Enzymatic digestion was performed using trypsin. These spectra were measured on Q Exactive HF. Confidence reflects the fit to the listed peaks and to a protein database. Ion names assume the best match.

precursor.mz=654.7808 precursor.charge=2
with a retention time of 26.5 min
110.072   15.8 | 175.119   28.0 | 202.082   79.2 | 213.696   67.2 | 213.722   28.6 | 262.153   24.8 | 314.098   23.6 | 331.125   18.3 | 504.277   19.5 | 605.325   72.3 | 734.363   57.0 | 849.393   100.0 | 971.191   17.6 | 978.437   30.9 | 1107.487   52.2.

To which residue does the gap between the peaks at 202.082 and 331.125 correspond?
Peak-to-peak difference 129.043; matches glutamate (E), residue mass 129.043.

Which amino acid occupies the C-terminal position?
Arginine, R.

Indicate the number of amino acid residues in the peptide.
Its length is 11 residues.

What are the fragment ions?
| m/z | ion |
|---|---|
| 175.119 | y1 |
| 202.082 | b2 |
| 262.153 | y2 |
| 314.098 | b3-NH3 |
| 331.125 | b3 |
| 504.277 | y4 |
| 605.325 | y5 |
| 734.363 | y6 |
| 849.393 | y7 |
| 978.437 | y8 |
| 1107.487 | y9 |

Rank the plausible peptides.
  SNEEDETELSR (prob. 99%)

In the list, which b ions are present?
b2 and b3.